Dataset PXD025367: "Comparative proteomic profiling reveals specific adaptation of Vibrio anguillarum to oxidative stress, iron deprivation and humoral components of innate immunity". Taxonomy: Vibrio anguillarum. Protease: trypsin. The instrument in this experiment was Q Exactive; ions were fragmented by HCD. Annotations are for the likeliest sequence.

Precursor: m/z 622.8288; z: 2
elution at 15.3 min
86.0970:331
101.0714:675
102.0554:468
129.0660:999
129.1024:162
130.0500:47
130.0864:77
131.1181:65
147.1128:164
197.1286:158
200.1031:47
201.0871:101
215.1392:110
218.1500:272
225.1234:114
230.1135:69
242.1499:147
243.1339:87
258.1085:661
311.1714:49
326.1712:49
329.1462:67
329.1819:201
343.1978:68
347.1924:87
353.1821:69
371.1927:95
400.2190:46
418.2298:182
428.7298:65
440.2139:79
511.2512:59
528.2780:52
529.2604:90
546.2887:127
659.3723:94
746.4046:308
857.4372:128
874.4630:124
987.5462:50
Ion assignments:
- y1 +K, 147.1128
- y2 +A, 218.1500
- y3 +E, 347.1924
- y4 +A, 418.2298
- y5 +Q, 546.2887
- y6 +I, 659.3723
- y7 +S, 746.4046
- y8 +Q, 874.4630
- y9 +L, 987.5462
- b2 +GA, 129.0660
- b3 +E, 258.1085
- b4 +L, 371.1927
- y1-H2O, 129.1024
- y1-NH3, 130.0864
- y3-H2O, 329.1819
- y4-H2O, 400.2190
- y5-H2O, 528.2780
- y5-NH3, 529.2604
- y8-NH3, 857.4372
- y8-H2O 2+, 428.7298
- b4-H2O, 353.1821
- a2, 101.0714
- a3, 230.1135
- a4, 343.1978
- int(QA), 200.1031
- int(AE), 201.0871
- int(EL-CO), 215.1392
- int(EL-H2O), 225.1234
- int(LQ), 242.1499
- int(EL), 243.1339
- int(QAE), 329.1462
- L/I immonium, 86.0970
- E immonium, 102.0554
Interpretation: GAELQSIQAEAK
How sure: 99%
Chemical formula: C52H89N15O20
Calculated monoisotopic mass: 1243.6408 Da
Mass error: +1.8 ppm
Share of listed intensity explained: 93%
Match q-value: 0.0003
Protein: Chaperone protein skp (DYL72_03955, A0A191W5R4)
Residues whose order the peaks leave open: G1-A2